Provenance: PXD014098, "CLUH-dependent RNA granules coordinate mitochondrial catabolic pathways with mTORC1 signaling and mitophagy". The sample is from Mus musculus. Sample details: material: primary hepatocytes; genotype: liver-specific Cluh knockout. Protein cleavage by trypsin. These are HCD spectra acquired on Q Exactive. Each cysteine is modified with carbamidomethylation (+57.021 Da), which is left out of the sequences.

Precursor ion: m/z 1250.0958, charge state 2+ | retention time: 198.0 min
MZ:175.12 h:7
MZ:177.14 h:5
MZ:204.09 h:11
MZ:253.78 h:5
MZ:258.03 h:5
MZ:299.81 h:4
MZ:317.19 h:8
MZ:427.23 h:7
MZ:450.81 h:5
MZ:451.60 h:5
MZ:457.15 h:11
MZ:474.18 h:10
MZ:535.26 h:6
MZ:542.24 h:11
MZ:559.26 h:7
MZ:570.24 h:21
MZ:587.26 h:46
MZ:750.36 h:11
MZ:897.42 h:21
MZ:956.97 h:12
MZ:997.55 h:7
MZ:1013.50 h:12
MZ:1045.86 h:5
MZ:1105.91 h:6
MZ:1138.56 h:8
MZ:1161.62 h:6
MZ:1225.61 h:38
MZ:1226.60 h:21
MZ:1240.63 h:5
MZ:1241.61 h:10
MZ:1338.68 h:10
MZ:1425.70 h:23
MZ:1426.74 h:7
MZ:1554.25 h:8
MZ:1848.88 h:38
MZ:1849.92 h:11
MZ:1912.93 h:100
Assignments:
  175.12 y1
  317.19 y3
  457.15 b5-17
  474.18 b5
  535.26 y5
  570.24 b6-17
  587.26 b6
  750.36 y7
  897.42 y8
  956.97 y17(2+)
  1013.50 y18(2+)
  1138.56 y10
  1225.61 y11
  1338.68 y12
  1425.70 y13
  1912.93 y17
Best hit: ACGANLPENFSISQIFSQAM[Oxidation]AAR, probability 99%
Elemental formula: C106H167N31O35S2
Calculated monoisotopic mass: 2498.1682 Da
Precursor mass error: +3.5 ppm
Explained intensity: 64%
Cleavages seen: 11 of 22
Source protein: Bifunctional epoxide hydrolase 2 (Ephx2, P34914)
Protein positions: 77-99
Stretches of unproven order: A1-N5, P7-F10, Q14-I15, S17-Q18, A19-M20